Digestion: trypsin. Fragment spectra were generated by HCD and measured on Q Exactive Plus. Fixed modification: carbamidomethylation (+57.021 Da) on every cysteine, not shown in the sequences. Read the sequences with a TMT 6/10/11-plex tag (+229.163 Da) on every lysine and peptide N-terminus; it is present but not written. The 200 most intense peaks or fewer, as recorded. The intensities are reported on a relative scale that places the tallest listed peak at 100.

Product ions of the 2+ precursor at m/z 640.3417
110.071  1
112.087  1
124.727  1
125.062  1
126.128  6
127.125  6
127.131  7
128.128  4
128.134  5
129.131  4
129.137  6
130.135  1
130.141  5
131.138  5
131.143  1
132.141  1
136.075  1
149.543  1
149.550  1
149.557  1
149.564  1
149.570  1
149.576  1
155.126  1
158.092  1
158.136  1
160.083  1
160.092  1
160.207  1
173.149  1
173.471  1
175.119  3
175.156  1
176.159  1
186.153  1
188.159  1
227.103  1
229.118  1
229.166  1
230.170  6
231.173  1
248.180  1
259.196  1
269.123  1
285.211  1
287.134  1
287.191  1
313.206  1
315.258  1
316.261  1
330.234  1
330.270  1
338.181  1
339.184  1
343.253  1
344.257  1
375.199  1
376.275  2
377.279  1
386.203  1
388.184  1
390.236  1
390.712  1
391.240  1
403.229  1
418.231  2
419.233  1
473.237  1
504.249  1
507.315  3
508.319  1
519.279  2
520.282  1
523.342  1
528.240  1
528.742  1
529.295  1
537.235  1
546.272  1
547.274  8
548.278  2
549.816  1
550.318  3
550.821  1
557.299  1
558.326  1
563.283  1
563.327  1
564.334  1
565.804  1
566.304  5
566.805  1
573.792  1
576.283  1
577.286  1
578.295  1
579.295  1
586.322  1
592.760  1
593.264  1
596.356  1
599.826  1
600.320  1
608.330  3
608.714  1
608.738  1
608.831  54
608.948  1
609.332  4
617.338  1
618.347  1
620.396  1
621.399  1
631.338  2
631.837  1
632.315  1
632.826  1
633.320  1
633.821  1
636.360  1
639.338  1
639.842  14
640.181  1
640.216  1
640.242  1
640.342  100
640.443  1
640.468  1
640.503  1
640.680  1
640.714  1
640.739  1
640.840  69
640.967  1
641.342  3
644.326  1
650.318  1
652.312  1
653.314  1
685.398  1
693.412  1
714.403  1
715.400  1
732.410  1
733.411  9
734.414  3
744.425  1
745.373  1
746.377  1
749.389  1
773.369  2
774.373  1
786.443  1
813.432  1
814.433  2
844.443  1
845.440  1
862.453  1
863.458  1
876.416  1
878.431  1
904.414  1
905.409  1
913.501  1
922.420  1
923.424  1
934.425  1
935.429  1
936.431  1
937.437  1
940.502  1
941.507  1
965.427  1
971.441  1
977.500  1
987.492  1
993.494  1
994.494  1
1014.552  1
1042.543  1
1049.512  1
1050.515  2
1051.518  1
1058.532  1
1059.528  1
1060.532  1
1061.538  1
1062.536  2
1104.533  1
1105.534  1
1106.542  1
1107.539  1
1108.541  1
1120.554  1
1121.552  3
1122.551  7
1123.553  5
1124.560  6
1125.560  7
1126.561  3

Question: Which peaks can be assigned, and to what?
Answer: 376.275 (y1+ +K) | 507.315 (y2+ +M) | 636.360 (y3+ +E) | 733.411 (y4+ +P) | 862.453 (y5+ +E) | 993.494 (y6+ +M) | 287.191 (b1+ +G) | 418.231 (b2+ +M) | 547.274 (b3+ +E) | 644.326 (b4+ +P) | 773.369 (b5+ +E) | 904.414 (b6+ +M) | 618.347 (y3-H2O+) | 715.400 (y4-H2O+) | 844.443 (y5-H2O+) | 259.196 (a1+) | 390.236 (a2+) | 519.279 (a3+) | 745.373 (a5+) | 876.416 (a6+) | 631.338 (prec-H2O++) | 640.342 (prec++) | 230.170 (cleaved tag) | 126.128 (tag reporter) | 127.125 (tag reporter) | 127.131 (tag reporter) | 128.128 (tag reporter) | 128.134 (tag reporter) | 129.131 (tag reporter) | 129.137 (tag reporter) | 130.135 (tag reporter) | 130.141 (tag reporter) | 131.138 (tag reporter) | 131.143 (tag reporter) | 132.141 (tag reporter isotope) | 231.173 (cleaved tag isotope) | 377.279 (y1+ isotope) | 391.240 (a2+ isotope) | 419.233 (b2+ isotope) | 508.319 (y2+ isotope) | 520.282 (a3+ isotope) | 548.278 (b3+ isotope) | 631.837 (prec-H2O++ isotope) | 734.414 (y4+ isotope) | 746.377 (a5+ isotope) | 774.373 (b5+ isotope) | 845.440 (y5-H2O+ isotope) | 863.458 (y5+ isotope) | 994.494 (y6+ isotope)

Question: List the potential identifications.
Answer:
#1 GMEPEMK - very high

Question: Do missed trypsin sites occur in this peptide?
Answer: No.

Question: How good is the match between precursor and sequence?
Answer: Since the calculated m/z is 640.3432, the error works out to -2.3 ppm.

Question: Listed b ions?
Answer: b1, b2, b3, b4, b5 and b6.